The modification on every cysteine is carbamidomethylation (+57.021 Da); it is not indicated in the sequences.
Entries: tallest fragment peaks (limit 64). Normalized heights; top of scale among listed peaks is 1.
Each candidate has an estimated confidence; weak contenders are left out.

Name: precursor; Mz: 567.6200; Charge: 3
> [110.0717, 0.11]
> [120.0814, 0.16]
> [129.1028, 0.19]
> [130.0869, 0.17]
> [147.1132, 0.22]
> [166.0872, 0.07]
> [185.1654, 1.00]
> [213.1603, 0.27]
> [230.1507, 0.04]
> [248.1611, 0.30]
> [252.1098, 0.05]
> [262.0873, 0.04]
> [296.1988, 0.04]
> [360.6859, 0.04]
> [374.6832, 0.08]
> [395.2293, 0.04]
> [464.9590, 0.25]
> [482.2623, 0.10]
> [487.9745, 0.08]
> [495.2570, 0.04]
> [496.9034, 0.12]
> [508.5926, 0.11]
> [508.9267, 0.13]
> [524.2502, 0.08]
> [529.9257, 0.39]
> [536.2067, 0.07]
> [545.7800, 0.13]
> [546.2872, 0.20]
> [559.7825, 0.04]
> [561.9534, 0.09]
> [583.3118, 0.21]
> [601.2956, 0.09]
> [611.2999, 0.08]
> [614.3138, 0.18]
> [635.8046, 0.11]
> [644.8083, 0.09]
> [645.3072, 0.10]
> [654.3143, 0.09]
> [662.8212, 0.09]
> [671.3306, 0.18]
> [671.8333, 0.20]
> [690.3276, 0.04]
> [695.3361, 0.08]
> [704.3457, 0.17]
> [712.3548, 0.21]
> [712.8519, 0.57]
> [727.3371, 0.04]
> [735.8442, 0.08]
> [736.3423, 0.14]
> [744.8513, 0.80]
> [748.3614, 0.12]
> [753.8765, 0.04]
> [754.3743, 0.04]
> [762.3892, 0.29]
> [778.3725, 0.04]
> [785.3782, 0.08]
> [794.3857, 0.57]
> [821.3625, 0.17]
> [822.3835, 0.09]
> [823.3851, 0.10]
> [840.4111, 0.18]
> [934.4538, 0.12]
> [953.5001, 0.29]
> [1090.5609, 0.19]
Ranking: {"IVM(+15.99)NHHLQETSFTK": "almost certain"}
Modified residues: oxidation on M3
Bond coverage: 13 of 13
Protein match: Translationally-controlled tumor protein (TPT1, P13693)
Position in protein: 72-85
Protein's organism: Homo sapiens
Observed mass: 1699.838 Da
Residues whose order the peaks leave open: none
Annotation: {"a2+": 185.1654, "y12++": 744.8513, "y12-CH4SO++": 712.8519, "y13++": 794.3857, "y13+++": 529.9257, "y2+": 248.1611, "y13-CH4SO++": 762.3892, "y8+": 953.5001, "b2+": 213.1603, "y1+": 147.1132, "y6+": 712.3548, "y5+": 583.3118, "y11++ iso1": 671.8333, "precursor-CH4SO+++": 546.2872, "y9+": 1090.5609, "y1-H2O+": 129.1028, "y10++": 614.3138, "y11++": 671.3306, "y7+": 840.4111, "y1-NH3+": 130.0869, "F immonium": 120.0814, "y12-NH3++": 736.3423, "y9++": 545.7800, "y12+++": 496.9034, "b6+": 748.3614, "H immonium": 110.0717, "y4+": 482.2623, "b11-NH3++": 645.3072, "y7-NH3+": 823.3851, "b10-H2O++": 601.2956, "y11-NH3++": 662.8212, "precursor-NH3+++": 561.9534, "b11-H2O++": 644.8083, "y12-H2O++": 735.8442, "y6-NH3+": 695.3361, "y13-H2O++": 785.3782, "b6++": 374.6832, "b5+": 611.2999, "M(+15.99)NHH internal": 536.2067, "NH internal": 252.1098, "y3+": 395.2293, "y2-H2O+": 230.1507, "b8++": 495.2570, "b9++": 559.7825, "b3-CH4SO+": 296.1988, "M(+15.99)N internal": 262.0873}

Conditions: The sample comes from Homo sapiens. Precursors were fragmented using HCD.